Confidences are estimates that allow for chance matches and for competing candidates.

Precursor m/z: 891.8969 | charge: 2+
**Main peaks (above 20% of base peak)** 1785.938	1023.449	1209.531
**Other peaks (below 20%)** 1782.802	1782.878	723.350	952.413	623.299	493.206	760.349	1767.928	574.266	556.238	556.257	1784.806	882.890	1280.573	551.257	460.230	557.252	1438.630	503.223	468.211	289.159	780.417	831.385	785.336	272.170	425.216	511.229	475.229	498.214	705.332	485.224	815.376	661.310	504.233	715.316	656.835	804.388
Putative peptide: AAMAGTAWANDTAFDNR
Probability correct: 0.99
Modifications: none; Elemental formula: C75H111N23O26S; Bonds covered: 8 of 16; Protein: TonB-dependent outer membrane receptor (CCNA_01034, A0A0H3C8G9); Protein positions: 340-356; Organism: Caulobacter vibrioides
Explained peaks: 1023.449: y9, 1209.531: y10, 723.350: y6, 952.413: y8, 760.349: b8, 574.266: b7, 556.257: b7-H2O, 882.890: precursor-H2O^2, 1280.573: y11, 551.257: y4, 1438.630: y13, 503.223: b6, 289.159: y2, 831.385: b9, 705.332: y6-H2O, 485.224: b6-H2O

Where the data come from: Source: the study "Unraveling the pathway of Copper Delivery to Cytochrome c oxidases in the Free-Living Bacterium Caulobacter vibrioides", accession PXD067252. The biological material was derived from Caulobacter vibrioides NA1000. Experimental condition: strain: NA1000; material: whole cells. Digestion protease: trypsin. Which instrument? timsTOF Pro.